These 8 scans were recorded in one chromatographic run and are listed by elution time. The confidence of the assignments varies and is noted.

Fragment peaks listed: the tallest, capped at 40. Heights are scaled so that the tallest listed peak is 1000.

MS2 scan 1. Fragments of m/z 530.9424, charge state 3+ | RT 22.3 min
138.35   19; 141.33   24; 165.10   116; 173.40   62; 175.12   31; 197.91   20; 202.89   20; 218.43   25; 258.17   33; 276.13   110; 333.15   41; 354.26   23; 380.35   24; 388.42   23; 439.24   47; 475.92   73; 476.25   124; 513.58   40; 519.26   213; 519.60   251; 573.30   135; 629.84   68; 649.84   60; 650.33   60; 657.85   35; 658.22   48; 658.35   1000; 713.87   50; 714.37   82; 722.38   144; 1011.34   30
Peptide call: FQGISHNYQ[+0.9840]ALRR
Estimated confidence: medium, 65%
Other candidates: FQGISHN[+0.9840]YQALRR - very low, 30%
Fragment matches (top candidate): 175.12 [y1]; 258.17 [y4 2+]; 276.13 [b2]; 333.15 [b3]; 439.24 [y11 3+]; 573.30 [y9 2+]; 629.84 [y10 2+]; 649.84 [y11-NH3 2+]; 650.33 [y11-NH3 2+ isotope]; 658.35 [y11 2+]; 713.87 [y12-NH3 2+]; 714.37 [y12-NH3 2+ isotope]; 722.38 [y12 2+]

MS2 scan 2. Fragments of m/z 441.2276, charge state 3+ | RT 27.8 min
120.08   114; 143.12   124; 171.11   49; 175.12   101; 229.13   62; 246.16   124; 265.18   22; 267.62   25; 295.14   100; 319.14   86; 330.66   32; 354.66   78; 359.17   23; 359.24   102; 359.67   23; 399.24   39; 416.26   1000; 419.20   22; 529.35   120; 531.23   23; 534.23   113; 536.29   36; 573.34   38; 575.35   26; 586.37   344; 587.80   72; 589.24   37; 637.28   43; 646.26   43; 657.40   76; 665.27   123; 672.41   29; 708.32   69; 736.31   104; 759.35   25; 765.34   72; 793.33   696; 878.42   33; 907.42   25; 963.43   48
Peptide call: FDRDMAGLGLAR
Estimated confidence: high, 99%
Fragment matches: 120.08 [immonium F]; 143.12 [int GL-CO]; 171.11 [int GL]; 175.12 [y1]; 229.13 [y2-NH3]; 246.16 [y2]; 265.18 [y5 2+]; 267.62 [b4 2+]; 359.24 [y3]; 399.24 [y4-NH3]; 416.26 [y4]; 419.20 [b3]; 529.35 [y5]; 534.23 [b4]; 586.37 [y6]; 587.80 [y11 2+]; 637.28 [a5]; 657.40 [y7]; 665.27 [b5]; 708.32 [a6]; 736.31 [b6]; 765.34 [a7]; 793.33 [b7]; 963.43 [b9]

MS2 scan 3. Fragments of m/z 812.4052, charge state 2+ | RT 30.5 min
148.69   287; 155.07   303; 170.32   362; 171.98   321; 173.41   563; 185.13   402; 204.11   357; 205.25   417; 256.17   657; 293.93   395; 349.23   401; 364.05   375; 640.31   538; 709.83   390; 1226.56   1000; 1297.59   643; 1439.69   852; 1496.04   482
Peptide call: AIAAASEQELYGW[+15.9949]AK
Estimated confidence: very low, 35%
Fragment matches: 185.13 [b2]; 256.17 [b3]; 640.31 [y5]; 1226.56 [y10]; 1297.59 [y11]; 1439.69 [y13]

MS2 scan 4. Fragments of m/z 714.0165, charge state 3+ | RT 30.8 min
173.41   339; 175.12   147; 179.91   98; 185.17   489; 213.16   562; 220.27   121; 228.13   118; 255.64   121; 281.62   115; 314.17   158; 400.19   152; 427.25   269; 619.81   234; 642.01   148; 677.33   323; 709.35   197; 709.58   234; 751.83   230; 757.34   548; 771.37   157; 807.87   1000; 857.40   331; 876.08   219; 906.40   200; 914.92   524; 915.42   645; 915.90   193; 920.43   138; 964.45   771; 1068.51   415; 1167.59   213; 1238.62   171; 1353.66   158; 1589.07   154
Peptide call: LVVDVTC[+57.0215]N[+0.9840]AVNEEHAAELR
Estimated confidence: high, 99%
Fragment matches: 175.12 [y1]; 185.17 [a2]; 213.16 [b2]; 314.17 [int VVD]; 427.25 [b4]; 619.81 [y11 2+]; 677.33 [y12 2+]; 757.34 [y13 2+]; 807.87 [y14 2+]; 857.40 [y15 2+]; 906.40 [y16-NH3 2+]; 914.92 [y16 2+]; 915.42 [y16 2+ isotope]; 964.45 [y17 2+]; 1068.51 [y9]; 1167.59 [y10]; 1238.62 [y11]; 1353.66 [y12]

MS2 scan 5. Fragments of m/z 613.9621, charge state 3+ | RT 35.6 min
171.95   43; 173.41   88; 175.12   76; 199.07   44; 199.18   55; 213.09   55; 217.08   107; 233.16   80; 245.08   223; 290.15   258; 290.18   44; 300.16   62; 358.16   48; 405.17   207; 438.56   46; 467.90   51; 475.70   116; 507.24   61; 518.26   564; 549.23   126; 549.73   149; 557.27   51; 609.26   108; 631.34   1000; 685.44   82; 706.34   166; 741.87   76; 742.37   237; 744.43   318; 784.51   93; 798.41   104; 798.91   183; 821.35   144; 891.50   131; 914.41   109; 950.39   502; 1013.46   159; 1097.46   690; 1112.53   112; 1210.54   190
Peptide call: DELADALVVADHDDSVR
Estimated confidence: fairly high, 90%
Fragment matches: 175.12 [y1]; 217.08 [a2]; 245.08 [b2]; 358.16 [b3]; 507.24 [y9 2+]; 706.34 [y13 2+]; 741.87 [y14 2+]; 798.41 [y15 2+]; 798.91 [y15 2+ isotope]; 914.41 [y8]; 1013.46 [y9]; 1112.53 [b11]

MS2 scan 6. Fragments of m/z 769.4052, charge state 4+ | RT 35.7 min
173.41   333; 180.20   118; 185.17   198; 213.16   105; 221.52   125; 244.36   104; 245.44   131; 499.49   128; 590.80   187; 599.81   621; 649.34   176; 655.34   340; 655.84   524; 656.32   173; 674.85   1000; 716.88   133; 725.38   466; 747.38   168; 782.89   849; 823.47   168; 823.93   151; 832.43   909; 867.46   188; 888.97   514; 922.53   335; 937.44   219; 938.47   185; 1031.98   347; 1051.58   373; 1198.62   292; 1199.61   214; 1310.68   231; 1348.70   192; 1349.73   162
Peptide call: VIVREPEVEM[+15.9949]VLVDTPGLDVGHDQLAAR with an M+1 precursor
Estimated confidence: fairly high, 90%
Fragment matches: 185.17 [a2]; 213.16 [b2]; 590.80 [b10-H2O 2+]; 599.81 [b10 2+]; 649.34 [b11 2+]; 674.85 [y13 2+]; 725.38 [y14 2+]; 782.89 [y15 2+]; 823.47 [b7]; 832.43 [y16 2+]; 867.46 [y8]; 888.97 [y17 2+]; 922.53 [b8]; 1051.58 [b9]; 1198.62 [b10]; 1348.70 [y13]

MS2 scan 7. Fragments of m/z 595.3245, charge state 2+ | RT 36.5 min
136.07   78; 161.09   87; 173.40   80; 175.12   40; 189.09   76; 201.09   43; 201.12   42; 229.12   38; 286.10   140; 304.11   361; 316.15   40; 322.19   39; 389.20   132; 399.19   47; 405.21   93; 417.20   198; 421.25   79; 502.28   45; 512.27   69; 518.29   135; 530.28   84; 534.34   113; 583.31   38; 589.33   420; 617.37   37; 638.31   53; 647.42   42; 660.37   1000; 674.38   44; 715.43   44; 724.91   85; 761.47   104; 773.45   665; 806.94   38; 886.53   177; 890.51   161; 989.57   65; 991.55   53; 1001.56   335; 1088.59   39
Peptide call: TSN[+0.9840]LLAALTER
Estimated confidence: high, 99%
Fragment matches: 161.09 [a2]; 175.12 [y1]; 189.09 [b2]; 201.12 [int N[+0.9840]L-CO]; 229.12 [int N[+0.9840]L]; 286.10 [b3-H2O]; 304.11 [b3]; 316.15 [int SN[+0.9840]L]; 389.20 [a4]; 399.19 [b4-H2O]; 405.21 [y3]; 417.20 [b4]; 502.28 [a5]; 512.27 [b5-H2O]; 518.29 [y4]; 530.28 [b5]; 583.31 [b6-H2O]; 589.33 [y5]; 660.37 [y6]; 773.45 [y7]; 886.53 [y8]; 1001.56 [y9]; 1088.59 [y10]

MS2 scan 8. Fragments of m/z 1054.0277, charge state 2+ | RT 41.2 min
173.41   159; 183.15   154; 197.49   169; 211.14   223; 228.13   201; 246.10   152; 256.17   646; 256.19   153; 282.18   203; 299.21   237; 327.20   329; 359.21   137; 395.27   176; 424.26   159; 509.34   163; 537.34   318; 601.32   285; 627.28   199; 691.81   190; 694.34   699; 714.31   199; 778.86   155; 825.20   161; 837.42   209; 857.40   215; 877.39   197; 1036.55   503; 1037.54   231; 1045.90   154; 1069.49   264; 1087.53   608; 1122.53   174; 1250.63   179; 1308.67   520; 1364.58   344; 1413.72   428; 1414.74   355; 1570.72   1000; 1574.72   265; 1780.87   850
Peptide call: VGVAPLPTFSGHSYPGYSTIG
Estimated confidence: fairly high, 90%
Fragment matches: 228.13 [int GVA]; 256.17 [b3]; 282.18 [int APL]; 299.21 [a4]; 327.20 [b4]; 424.26 [b5]; 537.34 [b6]; 694.34 [y7]; 857.40 [y8]; 1413.72 [b14]; 1570.72 [y15]; 1780.87 [y17]

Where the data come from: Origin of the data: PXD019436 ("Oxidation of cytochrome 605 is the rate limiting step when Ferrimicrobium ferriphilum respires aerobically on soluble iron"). Taxonomy: Ferrimicrobium acidiphilum DSM 19497. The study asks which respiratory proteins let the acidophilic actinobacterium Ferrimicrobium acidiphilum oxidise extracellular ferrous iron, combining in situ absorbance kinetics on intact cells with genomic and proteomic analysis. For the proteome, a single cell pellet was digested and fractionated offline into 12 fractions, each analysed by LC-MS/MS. Experimental condition: strain: DSM 19497; material: cells. Peptides were generated by digestion with trypsin. How were the spectra acquired? On Orbitrap Fusion, using HCD.